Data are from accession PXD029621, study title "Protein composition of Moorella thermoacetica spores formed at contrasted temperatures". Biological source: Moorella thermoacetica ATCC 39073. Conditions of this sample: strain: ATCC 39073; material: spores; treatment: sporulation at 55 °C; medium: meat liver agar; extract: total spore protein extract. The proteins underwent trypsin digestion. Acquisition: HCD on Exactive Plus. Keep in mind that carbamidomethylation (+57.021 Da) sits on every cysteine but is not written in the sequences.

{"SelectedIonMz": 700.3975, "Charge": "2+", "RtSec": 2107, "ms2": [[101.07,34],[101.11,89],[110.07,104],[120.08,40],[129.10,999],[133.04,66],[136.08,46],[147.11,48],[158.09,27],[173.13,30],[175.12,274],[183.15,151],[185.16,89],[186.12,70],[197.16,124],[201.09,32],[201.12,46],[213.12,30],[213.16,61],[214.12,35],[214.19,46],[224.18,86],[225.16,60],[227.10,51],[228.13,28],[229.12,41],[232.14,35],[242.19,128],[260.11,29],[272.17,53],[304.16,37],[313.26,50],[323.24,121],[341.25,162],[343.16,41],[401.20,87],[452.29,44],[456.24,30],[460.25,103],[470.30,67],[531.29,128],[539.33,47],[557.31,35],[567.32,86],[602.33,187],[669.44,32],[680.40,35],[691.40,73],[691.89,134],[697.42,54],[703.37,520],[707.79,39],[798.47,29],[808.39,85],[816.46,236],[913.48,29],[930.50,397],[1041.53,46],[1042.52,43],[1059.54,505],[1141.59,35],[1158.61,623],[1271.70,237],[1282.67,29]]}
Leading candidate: KLVENLTAAGVER [0.99]
Modified residues: none | Calculated mass: 1398.7831 Da | Matched intensity: 68% | Backbone bonds with an ion: 11 of 12 | Neutral mass: 1398.780 Da | Residues whose order the peaks leave open: G10-V11
Ions assigned: 101.11 -> a1, 158.09 -> y1-NH3, 175.12 -> y1, 185.16 -> internal-LV-CO, 201.12 -> internal-VE-CO, 213.16 -> internal-LV, 214.19 -> a2, 224.18 -> b2-H2O, 225.16 -> b2-NH3, 228.13 -> internal-NL, 229.12 -> internal-VE, 242.19 -> b2, 304.16 -> y2, 313.26 -> a3, 323.24 -> b3-H2O, 341.25 -> b3, 343.16 -> internal-VEN, 452.29 -> b4-H2O, 456.24 -> internal-LVEN, 460.25 -> y4, 470.30 -> b4, 531.29 -> y5, 567.32 -> b5-NH3, 602.33 -> y6, 680.40 -> b6-NH3, 691.40 -> precursor-H2O++, 691.89 -> precursor-NH3++, 697.42 -> b6, 703.37 -> y7, 798.47 -> b7, 816.46 -> y8, 930.50 -> y9, 1041.53 -> y10-H2O, 1042.52 -> y10-NH3, 1059.54 -> y10, 1141.59 -> y11-NH3, 1158.61 -> y11, 1271.70 -> y12